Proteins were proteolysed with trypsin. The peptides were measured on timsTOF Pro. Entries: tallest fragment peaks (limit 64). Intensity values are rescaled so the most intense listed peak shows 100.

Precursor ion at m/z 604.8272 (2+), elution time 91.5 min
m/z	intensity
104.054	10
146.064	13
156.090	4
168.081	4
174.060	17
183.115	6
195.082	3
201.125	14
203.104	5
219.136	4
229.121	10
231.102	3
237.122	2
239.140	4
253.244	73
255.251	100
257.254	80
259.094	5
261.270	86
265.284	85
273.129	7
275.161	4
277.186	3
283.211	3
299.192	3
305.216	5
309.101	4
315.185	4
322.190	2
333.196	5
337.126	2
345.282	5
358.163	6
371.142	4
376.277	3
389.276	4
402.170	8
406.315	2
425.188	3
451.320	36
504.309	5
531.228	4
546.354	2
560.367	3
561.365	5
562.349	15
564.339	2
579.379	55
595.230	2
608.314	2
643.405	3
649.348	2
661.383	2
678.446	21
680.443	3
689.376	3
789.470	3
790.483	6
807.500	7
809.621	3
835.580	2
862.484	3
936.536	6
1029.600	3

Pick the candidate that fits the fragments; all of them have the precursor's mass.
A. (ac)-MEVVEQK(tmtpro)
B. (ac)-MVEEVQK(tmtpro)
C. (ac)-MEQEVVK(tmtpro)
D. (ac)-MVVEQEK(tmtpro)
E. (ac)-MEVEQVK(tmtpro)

B; (ac)-MVEEVQK(tmtpro).

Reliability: very strong
Peak assignments:
ion	m/z
Imm-M	104.05
a1	146.06
b1	174.06
b2	273.13
whole tag	305.22
internal VEE	358.16
b3	402.17
y1	451.32
y2-NH3	562.35
y2	579.38
y3	678.45
y4-H2O	789.47
y4	807.50
y5	936.54